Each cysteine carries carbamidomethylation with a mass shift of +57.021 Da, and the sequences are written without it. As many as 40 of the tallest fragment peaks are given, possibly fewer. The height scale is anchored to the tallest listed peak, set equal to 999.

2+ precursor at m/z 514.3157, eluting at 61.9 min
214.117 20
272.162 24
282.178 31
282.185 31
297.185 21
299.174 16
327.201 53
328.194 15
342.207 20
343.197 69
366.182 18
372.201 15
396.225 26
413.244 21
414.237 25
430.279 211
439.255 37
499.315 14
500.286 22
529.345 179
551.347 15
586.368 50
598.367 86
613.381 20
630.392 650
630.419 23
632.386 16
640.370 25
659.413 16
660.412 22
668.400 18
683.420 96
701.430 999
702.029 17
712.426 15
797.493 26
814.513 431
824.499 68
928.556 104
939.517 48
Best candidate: VNIATVAAIR (99%)
Chemical formula: C45H82N14O13
Bond coverage: 6 of 9
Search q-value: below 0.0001
Neutral mass: 1026.617 Da
Peak labels: 214.117 b2; 272.162 internal ATV; 327.201 b3; 343.197 internal ATVA; 430.279 y4; 529.345 y5; 630.392 y6; 683.420 y7-H2O; 701.430 y7; 797.493 y8-NH3; 814.513 y8; 928.556 y9

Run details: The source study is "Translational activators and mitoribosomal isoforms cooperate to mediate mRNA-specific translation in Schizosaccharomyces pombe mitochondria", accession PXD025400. Sample: Schizosaccharomyces pombe 927. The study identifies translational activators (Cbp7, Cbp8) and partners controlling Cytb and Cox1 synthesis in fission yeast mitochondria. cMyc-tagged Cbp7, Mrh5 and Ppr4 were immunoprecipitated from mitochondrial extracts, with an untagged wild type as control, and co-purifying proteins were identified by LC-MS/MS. Recorded for this sample: material: mitochondria; extract: anti-cMyc immunoprecipitate. The proteins underwent trypsin digestion. Instrument = timsTOF Pro.